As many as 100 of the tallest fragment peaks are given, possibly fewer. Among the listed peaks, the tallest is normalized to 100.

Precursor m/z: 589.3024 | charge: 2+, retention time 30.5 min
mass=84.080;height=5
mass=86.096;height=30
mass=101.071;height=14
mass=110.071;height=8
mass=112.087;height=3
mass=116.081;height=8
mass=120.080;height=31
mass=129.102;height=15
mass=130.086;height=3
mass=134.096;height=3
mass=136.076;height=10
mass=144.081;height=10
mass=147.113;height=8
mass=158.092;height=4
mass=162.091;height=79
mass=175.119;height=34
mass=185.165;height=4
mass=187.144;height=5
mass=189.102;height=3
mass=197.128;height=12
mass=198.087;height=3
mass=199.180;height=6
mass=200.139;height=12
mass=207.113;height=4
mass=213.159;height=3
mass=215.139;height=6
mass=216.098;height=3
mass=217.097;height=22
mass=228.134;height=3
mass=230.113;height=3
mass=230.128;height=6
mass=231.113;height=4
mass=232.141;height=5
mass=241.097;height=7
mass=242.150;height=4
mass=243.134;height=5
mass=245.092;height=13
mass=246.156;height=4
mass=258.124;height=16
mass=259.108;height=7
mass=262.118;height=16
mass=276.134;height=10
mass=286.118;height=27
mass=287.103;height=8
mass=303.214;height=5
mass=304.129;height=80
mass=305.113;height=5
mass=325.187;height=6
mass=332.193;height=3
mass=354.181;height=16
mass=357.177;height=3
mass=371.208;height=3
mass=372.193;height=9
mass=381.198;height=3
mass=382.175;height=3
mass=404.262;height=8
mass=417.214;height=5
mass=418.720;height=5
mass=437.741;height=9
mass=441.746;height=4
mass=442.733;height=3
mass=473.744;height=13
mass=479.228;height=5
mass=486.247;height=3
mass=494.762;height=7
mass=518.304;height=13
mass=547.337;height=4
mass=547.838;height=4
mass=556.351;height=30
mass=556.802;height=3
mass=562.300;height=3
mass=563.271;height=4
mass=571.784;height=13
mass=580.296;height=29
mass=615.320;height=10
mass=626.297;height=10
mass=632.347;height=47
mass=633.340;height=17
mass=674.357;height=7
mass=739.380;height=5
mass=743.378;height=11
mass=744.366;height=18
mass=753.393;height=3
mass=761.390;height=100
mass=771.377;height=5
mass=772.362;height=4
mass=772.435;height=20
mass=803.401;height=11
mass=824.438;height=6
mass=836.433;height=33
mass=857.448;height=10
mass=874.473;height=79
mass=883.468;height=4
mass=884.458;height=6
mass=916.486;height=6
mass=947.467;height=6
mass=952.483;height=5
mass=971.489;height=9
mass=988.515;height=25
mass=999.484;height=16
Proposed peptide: (ac)-FNIENNTKR
Probability: 0.80
Other candidates: something unlisted (prob. 0.20)
Neutral mass: 1176.590 Da
Fragment assignments: 761.39 is y6; 304.13 is b2; 874.47 is y7; 162.09 is a1; 632.35 is y5; 175.12 is y1; 120.08 is imm(F); 86.10 is imm(L/I); 580.30 is prec-18^2+; 286.12 is b2-18; 988.52 is y8; 744.37 is y6-17; 518.30 is y4; 200.14 is internal NI-28; 743.38 is y6-18; 857.45 is y7-17; 276.13 is a2; 615.32 is y5-17; 971.49 is y8-17; 372.19 is y6-18^2+; 437.74 is y7^2+; 404.26 is y3; 287.10 is b2-17; 494.76 is y8^2+; 215.14 is internal IE-28; 303.21 is y2; 417.21 is b3; 243.13 is internal IE; 84.08 is imm(K-17); 158.09 is y1-17; 381.20 is y6^2+; 198.09 is internal NT-18; 486.25 is y8-17^2+; 228.13 is internal NI; 216.10 is internal NT; 112.09 is imm(R-17); 357.18 is internal NIE

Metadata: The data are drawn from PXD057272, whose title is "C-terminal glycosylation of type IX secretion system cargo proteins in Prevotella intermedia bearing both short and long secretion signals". The material is from Prevotella intermedia ATCC 25611 = DSM 20706. The study characterises C-terminal glycosylation and signal cleavage of type IX secretion system cargo proteins in Prevotella intermedia, which carry short or long C-terminal signal domains. Membrane and outer membrane vesicle fractions were partially deglycosylated, separated by SDS-PAGE into gel segments and analysed by LC-MS/MS; culture fluid proteins below 10 kDa were analysed to locate cleavage sites. Experimental condition: strain: ATCC 25611; medium: brain-heart infusion and tryptic soy broth with hemin, vitamin K and cysteine; time: 24 h growth. Proteolysis was carried out with trypsin. The measurements were made on Orbitrap Fusion Lumos.